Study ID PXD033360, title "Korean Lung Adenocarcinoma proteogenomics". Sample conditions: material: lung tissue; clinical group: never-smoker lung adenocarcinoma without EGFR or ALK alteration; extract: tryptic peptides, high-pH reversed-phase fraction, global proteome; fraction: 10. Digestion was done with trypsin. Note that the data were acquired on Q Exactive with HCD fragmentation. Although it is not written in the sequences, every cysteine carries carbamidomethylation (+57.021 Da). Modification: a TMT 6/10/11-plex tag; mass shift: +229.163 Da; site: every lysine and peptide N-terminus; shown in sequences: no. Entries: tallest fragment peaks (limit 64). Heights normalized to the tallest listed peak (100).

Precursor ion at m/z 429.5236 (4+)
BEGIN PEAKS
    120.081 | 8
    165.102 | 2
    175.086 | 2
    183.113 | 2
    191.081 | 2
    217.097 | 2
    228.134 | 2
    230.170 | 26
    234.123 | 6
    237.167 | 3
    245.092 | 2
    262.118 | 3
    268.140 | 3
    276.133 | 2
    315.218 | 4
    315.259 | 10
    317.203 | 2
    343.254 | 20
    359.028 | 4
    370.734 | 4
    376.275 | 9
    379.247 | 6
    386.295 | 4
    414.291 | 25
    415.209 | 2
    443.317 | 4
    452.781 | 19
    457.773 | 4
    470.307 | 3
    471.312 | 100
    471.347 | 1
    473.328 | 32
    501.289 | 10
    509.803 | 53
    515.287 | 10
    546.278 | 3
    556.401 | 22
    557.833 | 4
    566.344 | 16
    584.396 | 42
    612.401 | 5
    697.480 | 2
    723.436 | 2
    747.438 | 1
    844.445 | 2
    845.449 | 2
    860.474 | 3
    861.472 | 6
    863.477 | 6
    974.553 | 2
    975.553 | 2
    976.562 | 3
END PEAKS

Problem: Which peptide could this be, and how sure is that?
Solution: LAGIINFQRPK
Probability: 99%
Other possibilities: none found

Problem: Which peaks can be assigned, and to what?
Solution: imm F at 120.081; int(IN) at 228.134; intact tag at 230.170; int(NF-CO) at 234.123; y(2)++ at 237.167; int(NF) at 262.118; int(FQ) at 276.133; y(3)++ at 315.218; a(1) at 315.259; b(1) at 343.254; y(4)-NH3++ at 370.734; y(1) at 376.275; y(4)++ at 379.247; a(2) at 386.295; b(2) at 414.291; a(3) at 443.317; y(5)++ at 452.781; b(3) at 471.312; y(2) at 473.328; y(6)-NH3++ at 501.289; y(6)++ at 509.803; int(NFQR) at 546.278; a(4) at 556.401; y(7)-NH3++ at 557.833; y(7)++ at 566.344; b(4) at 584.396; y(3)-NH3 at 612.401; b(5) at 697.480

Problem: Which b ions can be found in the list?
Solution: b1, b2, b3, b4 and b5.